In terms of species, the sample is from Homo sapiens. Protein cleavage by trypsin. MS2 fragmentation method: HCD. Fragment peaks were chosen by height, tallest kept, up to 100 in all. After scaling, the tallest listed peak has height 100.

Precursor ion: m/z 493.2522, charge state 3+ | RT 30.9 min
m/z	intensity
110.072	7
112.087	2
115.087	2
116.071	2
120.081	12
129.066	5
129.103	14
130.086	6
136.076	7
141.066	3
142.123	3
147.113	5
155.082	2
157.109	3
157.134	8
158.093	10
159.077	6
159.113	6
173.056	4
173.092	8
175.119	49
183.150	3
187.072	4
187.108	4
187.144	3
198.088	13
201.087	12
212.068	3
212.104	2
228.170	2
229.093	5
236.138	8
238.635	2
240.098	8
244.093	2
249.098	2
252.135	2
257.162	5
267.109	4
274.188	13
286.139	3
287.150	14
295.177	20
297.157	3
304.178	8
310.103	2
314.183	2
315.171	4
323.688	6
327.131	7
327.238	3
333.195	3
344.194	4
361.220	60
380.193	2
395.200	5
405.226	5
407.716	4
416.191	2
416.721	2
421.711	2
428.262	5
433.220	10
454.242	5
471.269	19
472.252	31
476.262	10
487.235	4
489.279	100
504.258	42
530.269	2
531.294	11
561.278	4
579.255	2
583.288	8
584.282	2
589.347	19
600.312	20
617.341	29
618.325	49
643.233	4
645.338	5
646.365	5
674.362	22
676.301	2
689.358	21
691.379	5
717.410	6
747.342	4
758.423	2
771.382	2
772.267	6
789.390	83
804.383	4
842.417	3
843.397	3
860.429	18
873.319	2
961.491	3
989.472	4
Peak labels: 175.12 [y1], 274.19 [y2], 361.22 [y3], 489.28 [y4], 618.33 [y5], 689.36 [y6], 804.38 [y7], 304.18 [b2], 433.22 [b3], 504.26 [b4], 617.34 [b5], 674.36 [b6], 789.39 [b7], 395.20 [b7^2], 860.43 [b8], 989.47 [b9], 157.11 [y1-18], 158.09 [y1-17], 257.16 [y2-17], 344.19 [y3-17], 471.27 [y4-18], 472.25 [y4-17], 236.14 [y4-18^2], 287.15 [b2-17], 416.19 [b3-17], 487.24 [b4-17], 600.31 [b5-17], 771.38 [b7-18], 842.42 [b8-18], 843.40 [b8-17], 421.71 [b8-18^2], 405.23 [a3], 476.26 [a4], 589.35 [a5], 646.37 [a6], 159.08 [int. DA-28], 159.11 [int. SV-28], 173.06 [int. GD], 173.09 [int. EA-28], 187.07 [int. DA], 187.11 [int. SV], 201.09 [int. EA], 244.09 [int. GDA], 286.14 [int. LGD], 112.09 [R-17 immonium], 120.08 [F immonium]
Call: FREALGDAQ[Deamidated]QSVR 99%
Modified residues: deamidation on Q9
Formula: C62H100N20O22
Monoisotopic mass: 1476.7321 Da
Precursor error: +1.8 ppm
Share of listed intensity explained: 75%
Organism: Homo sapiens